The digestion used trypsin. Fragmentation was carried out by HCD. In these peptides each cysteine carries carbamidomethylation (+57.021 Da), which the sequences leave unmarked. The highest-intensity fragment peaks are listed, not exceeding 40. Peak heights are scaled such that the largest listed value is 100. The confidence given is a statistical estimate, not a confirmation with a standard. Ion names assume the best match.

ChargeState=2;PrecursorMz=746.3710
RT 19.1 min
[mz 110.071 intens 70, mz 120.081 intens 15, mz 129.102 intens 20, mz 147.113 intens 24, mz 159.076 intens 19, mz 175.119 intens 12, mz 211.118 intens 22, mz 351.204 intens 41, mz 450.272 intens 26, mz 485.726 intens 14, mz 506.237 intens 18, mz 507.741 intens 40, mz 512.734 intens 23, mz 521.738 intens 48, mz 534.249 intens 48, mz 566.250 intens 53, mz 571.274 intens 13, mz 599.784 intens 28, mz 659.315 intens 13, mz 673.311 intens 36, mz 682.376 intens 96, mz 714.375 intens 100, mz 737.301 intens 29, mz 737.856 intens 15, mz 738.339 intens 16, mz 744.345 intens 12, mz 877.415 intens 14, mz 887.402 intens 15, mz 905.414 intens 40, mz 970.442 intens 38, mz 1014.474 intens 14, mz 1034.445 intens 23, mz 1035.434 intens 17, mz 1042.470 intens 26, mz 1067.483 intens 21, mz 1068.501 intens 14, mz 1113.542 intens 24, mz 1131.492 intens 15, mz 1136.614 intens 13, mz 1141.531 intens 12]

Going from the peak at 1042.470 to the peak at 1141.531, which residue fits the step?
The gap is 99.061, which matches valine (V), residue mass 99.068.

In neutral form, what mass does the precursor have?
1490.727 Da, where the mass equals 2 times (m/z − 1.00728).

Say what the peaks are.
y1 +K at 147.113, y3 +GF at 351.204, y4 +V at 450.272, b4 at 506.237, b8 at 905.414, b9 +H at 1042.470, b9²⁺ at 521.738, b10 +V at 1141.531, b10²⁺ at 571.274, b11²⁺ +G at 599.784, b12²⁺ +F at 673.311, y1-H2O at 129.102, b8-H2O at 887.402, b9-H2O²⁺ at 512.734, a8 at 877.415, a9 at 1014.474, a10 at 1113.542, precursor-NH3²⁺ at 737.856, imm. H at 110.071, imm. F at 120.081

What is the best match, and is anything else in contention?
- FRSDNSPTHVGFK, 99%

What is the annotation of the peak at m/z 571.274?
The peak at m/z 571.274 comes from b10²⁺, that is, the first 10 residues (FRSDNSPTHV), charge 2+.